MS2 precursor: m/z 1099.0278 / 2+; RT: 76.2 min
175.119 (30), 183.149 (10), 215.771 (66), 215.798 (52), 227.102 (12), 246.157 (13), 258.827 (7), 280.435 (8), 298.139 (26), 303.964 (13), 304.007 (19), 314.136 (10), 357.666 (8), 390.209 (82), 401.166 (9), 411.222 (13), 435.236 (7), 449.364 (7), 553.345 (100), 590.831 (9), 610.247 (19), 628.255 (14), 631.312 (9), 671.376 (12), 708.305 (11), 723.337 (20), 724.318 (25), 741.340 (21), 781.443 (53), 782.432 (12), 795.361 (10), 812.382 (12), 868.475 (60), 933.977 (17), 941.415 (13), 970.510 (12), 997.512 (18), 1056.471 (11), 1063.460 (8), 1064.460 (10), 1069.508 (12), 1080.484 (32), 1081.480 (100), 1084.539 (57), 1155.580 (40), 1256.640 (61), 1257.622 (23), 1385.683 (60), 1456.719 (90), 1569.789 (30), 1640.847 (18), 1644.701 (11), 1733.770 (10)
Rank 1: ENSPEALAETASESPMPPLAR
Assignment confidence: near certain, 99%
Molecular formula: C92H149N25O35S | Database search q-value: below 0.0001 | Order not fixed by the main ion series: E1-S3, P4-E5, P15-M16, P17-L19
Annotated peaks: y1 = 175.12, int(PE) = 227.10, y2 = 246.16, int(PEA) = 298.14, int(SPE) = 314.14, int(SESP) = 401.17, int(PEAL) = 411.22, y5 = 553.35, b6-H2O = 610.25, b6 = 628.26, b7-H2O = 723.34, b7-NH3 = 724.32, b7 = 741.34, y7 = 781.44, b8-NH3 = 795.36, b8 = 812.38, y8 = 868.48, y18(2+) = 933.98, b9 = 941.42, y9 = 997.51, y10 = 1084.54, y11 = 1155.58, y12 = 1256.64, y13 = 1385.68, y14 = 1456.72, y15 = 1569.79, y16 = 1640.85, b16 = 1644.70

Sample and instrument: organism=Bos taurus. The sample: material: hypothalamic arcuate nucleus. The peptides result from digestion with trypsin. Acquisition details: instrument Q Exactive HF, fragmentation HCD.